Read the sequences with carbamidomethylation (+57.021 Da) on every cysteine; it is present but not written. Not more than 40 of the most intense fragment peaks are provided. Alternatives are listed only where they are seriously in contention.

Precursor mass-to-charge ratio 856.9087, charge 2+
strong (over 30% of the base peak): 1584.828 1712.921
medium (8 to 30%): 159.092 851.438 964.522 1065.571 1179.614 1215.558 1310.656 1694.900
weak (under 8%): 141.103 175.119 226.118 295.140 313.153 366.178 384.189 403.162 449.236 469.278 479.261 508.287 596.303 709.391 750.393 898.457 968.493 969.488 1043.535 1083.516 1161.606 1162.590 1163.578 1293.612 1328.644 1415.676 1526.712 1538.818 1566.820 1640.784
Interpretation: TDWMNTLTNQGYLR (confident, 99%)
Modifications: none
Calculated mass: 1711.7988 Da
Error: +2.4 ppm
Share of listed intensity explained: 27%
Cleavages seen: 8 of 13
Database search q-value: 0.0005
From protein: LOW QUALITY PROTEIN: nuclear pore complex protein Nup205 (LOC113493667, A0A7E5VGK5)
Position in protein: 1468-1481
Organism: Trichoplusia ni
Labelled peaks:
175.119 → y1+
508.287 → y4+
750.393 → y6+
851.438 → y7+
964.522 → y8+
1065.571 → y9+
1179.614 → y10+
1310.656 → y11+
403.162 → b3+
1161.606 → y10-H2O+
1162.590 → y10-NH3+
159.092 → W immonium

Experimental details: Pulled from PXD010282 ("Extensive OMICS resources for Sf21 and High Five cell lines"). Species in the dataset: Spodoptera frugiperda and Trichoplusia ni. Sample details: strain: High Five; material: cells; extract: tryptic peptides, high pH reversed-phase prefractionated; method: MaxQuant Andromeda peak list, HCD FTMS. The peptides come from proteins digested with trypsin. Charge deconvolution was applied to those fragments whose charge was readable.